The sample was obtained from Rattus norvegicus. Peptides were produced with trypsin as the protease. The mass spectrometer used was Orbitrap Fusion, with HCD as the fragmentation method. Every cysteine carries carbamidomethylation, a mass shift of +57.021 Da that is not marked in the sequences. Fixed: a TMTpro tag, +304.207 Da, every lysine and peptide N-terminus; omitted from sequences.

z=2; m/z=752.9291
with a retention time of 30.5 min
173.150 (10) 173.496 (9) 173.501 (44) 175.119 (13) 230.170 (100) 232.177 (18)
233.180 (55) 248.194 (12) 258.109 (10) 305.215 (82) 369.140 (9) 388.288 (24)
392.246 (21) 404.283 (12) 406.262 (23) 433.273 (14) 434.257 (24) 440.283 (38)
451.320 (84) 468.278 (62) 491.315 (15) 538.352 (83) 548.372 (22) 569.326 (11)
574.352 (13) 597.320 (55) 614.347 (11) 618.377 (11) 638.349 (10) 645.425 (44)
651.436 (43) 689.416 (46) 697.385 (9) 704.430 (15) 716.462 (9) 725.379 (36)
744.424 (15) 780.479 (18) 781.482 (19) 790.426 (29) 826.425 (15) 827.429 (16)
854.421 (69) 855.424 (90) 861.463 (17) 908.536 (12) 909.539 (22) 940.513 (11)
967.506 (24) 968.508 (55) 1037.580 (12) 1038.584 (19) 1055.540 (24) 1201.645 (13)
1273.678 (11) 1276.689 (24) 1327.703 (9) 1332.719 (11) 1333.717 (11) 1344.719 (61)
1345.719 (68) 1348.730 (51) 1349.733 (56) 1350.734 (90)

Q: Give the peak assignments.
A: 451.320 [y1]; 538.352 [y2]; 651.436 [y3]; 780.479 [y4]; 908.536 [y5]; 1037.580 [y6]; 468.278 [b1]; 597.320 [b2]; 725.379 [b3]; 854.421 [b4]; 967.506 [b5]; 440.283 [a1]; 569.326 [a2]; 697.385 [a3]; 826.425 [a4]; 305.215 [whole tag]; 827.429 [a4 iso1]

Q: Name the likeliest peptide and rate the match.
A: YEQEISK
How sure: 99%

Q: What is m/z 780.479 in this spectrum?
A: m/z 780.479: y4, the last 4 residues (EISK), charge 1+.

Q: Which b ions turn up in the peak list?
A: b1, b2, b3, b4 and b5.

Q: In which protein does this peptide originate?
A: RAS protein activator like 2 (Rasal2, A0A8I6ABU3), residues 1129 to 1135; it is shared, with other genes numbering 1.